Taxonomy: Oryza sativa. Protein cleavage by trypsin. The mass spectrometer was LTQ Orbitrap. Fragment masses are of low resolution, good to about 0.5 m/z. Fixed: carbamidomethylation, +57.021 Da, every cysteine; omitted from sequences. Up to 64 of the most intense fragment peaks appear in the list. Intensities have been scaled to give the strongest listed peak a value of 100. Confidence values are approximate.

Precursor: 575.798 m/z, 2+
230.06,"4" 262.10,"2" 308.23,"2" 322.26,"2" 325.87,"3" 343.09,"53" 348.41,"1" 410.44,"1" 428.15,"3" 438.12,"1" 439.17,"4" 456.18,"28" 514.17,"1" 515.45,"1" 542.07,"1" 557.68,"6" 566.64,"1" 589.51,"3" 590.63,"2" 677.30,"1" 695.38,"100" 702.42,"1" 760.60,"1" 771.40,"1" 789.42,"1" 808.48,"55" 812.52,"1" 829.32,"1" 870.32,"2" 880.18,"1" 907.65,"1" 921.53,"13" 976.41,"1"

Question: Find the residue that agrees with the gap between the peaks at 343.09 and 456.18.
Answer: For a gap of 113.09, the match is leucine or isoleucine (L/I), with residue mass 113.08.

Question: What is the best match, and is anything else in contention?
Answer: NDILPEFFR [very strong, 99%]

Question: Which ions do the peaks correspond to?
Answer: b2 = 230.06, y2 = 322.26, b3 = 343.09, b4-NH3 = 439.17, b4 = 456.18, y5 = 695.38, y6 = 808.48, y7 = 921.53

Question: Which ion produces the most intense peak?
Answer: At m/z 695.38 the ion is y5, which denotes the last 5 residues (PEFFR), charge 1+.

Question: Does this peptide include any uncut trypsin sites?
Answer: No, none.

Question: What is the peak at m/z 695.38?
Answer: The ion observed at m/z 695.38 is y5. It represents the last 5 residues (PEFFR), charge 1+.

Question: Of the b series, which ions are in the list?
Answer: b2, b3 and b4.